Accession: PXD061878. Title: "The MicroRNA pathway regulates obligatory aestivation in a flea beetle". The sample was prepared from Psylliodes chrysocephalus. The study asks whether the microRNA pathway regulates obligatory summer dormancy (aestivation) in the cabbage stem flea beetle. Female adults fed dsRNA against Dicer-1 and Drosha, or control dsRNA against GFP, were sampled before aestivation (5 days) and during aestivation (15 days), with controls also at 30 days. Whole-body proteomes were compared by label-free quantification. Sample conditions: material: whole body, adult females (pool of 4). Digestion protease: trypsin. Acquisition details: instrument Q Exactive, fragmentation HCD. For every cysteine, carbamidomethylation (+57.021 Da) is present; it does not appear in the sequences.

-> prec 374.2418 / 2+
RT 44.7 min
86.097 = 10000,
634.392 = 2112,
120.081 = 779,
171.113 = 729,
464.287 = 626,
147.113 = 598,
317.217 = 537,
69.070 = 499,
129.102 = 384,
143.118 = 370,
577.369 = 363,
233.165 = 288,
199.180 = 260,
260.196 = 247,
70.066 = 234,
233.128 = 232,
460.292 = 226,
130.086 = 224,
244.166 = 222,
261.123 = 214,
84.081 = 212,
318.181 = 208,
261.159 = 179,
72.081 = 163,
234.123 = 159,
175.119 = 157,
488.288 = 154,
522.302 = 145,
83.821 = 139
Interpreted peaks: 86.097 immonium L/I, 634.392 y6, 120.081 immonium F, 171.113 b2, 147.113 y1, 129.102 y1-H2O, 143.118 a2, 577.369 y5, 233.165 internal IF-CO, 260.196 y2, 460.292 a5, 130.086 y1-NH3, 84.081 immonium K-NH3, 318.181 internal GIF, 261.159 internal IF, 488.288 b5
Potential peptides:
#1 IGGIFIK | good
Elemental formula: C37H62N8O8
Theoretical neutral mass: 746.4691 Da
Error: -0.0 ppm
Matched intensity: 83%
Cleavages seen: 4 of 6
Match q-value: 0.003
Source protein: J domain-containing protein (PSYICH_LOCUS14478, A0A9P0DA17)
Precursor neutral mass: 746.469 Da
Stretches of unproven order: G3-F5